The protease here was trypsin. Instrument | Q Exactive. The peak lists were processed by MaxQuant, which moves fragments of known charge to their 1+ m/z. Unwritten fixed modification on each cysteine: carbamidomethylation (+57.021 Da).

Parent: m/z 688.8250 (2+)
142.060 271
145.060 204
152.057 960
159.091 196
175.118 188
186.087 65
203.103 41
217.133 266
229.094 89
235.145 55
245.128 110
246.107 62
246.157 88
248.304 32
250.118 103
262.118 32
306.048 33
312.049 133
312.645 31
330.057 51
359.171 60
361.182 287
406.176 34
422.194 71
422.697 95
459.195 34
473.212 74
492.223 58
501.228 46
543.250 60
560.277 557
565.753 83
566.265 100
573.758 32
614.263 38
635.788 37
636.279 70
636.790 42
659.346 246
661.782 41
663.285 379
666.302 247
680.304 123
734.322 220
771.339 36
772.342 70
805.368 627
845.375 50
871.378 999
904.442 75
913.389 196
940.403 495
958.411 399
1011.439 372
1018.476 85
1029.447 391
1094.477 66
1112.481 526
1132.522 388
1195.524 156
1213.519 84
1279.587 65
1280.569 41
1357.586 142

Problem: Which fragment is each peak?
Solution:
ion	m/z
y7	805.368
y10	1132.522
y3	361.182
a2	217.133
y1	175.118
precursor-NH3^2	680.304
b2	245.128
y9	1018.476
y8	904.442
b4	473.212
y11	1279.587
b3	359.171
y9-NH3^2	501.228
b7-NH3	771.339

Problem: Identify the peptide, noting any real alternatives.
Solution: PFNNVSEIDGER, probability 99%

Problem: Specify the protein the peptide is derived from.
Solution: Piwi domain-containing protein (csr-1, H2KZD5), residues 551 to 562.